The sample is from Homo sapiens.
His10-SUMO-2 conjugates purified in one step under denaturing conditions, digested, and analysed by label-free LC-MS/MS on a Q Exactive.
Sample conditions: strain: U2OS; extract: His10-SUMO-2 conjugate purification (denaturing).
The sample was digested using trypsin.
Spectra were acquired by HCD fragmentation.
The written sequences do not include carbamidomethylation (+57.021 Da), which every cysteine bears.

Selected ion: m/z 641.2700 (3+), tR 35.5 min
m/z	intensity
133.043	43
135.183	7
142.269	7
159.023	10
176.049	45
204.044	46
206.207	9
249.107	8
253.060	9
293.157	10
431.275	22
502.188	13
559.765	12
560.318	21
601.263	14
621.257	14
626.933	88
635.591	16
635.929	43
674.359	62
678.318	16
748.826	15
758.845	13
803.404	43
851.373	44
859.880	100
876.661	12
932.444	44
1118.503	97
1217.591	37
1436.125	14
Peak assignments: y15++ at 859.880; y10+ at 1118.503; y6+ at 674.359; b1+ at 204.044; a1+ at 176.049; y15-NH3++ at 851.373; y8+ at 932.444; C(cam) immonium at 133.043; y7+ at 803.404; y11+ at 1217.591; y4+ at 431.275; y5+ at 560.318; p-NH3+++ at 635.591; y13-H2O++ at 748.826; internal GFCH at 502.188; y10++ at 559.765
Likeliest peptide: (+43.01)-CGFCHVGEEENEARGK (99%)
PTMs: carbamylation on the N-terminus | Molecular formula: C76H116N26O29S2 | Precursor mass error: +2.0 ppm | Explained intensity: 71% | Species: Homo sapiens